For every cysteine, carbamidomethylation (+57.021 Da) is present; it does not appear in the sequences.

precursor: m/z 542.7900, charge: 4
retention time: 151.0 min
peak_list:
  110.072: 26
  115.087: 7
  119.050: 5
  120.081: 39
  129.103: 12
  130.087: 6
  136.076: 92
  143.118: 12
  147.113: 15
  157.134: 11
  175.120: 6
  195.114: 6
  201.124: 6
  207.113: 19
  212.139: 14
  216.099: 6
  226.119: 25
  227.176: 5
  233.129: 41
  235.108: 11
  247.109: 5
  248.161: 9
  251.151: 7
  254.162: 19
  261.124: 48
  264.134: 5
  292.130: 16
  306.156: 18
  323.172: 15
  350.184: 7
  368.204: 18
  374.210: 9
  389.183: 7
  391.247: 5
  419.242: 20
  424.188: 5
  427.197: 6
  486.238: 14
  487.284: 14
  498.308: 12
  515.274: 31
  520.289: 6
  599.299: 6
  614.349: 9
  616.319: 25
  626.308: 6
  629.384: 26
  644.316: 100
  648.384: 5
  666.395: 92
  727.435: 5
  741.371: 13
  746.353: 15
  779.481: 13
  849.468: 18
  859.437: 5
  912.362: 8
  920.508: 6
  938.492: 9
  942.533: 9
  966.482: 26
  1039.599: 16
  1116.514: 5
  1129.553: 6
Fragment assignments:
mz,ion
147.11,y1
248.16,y2
498.31,y4
666.40,y6
779.48,y7
942.53,y8
1039.60,y9
254.16,b2
368.20,b3
515.27,b4
644.32,b5
741.37,b6
966.48,b8
1129.55,b9
129.10,y1-18
130.09,y1-17
648.38,y6-18
626.31,b5-18
616.32,a5
938.49,a8
195.11,internal-PP
226.12,internal-PQ
233.13,internal-YP-28
251.15,internal-HI
261.12,internal-YP
264.13,internal-QY-28
292.13,internal-QY
306.16,internal-PAH
323.17,internal-PPQ
374.21,internal-PYI
389.18,internal-PQY
419.24,internal-IPAH
424.19,internal-YPY
486.24,internal-PPQY
520.29,internal-PAHIT
746.35,internal-PPQYPY
110.07,immonium H
120.08,immonium F
136.08,immonium Y
Possible sequences:
* RPNFEPPQYPYIPAHITK, 0.99
Modified residues: none
Molecular formula: C103H150N26O26
Theoretical neutral mass: 2167.1215 Da
Precursor error: +4.3 ppm
Backbone bonds with an ion: 13 of 17
From protein: Cleavage and polyadenylation specificity factor subunit 5 (NUDT21, O43809)
Position in protein: 150-167
Residues the ladder does not order: R1-P2, P7-Q8, P13-A14, H15-I16

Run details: Organism of origin: Homo sapiens. Recorded for this sample: strain: HEK293T; material: cells; method: Q Exactive, data-dependent MS/MS. Fragmentation | HCD.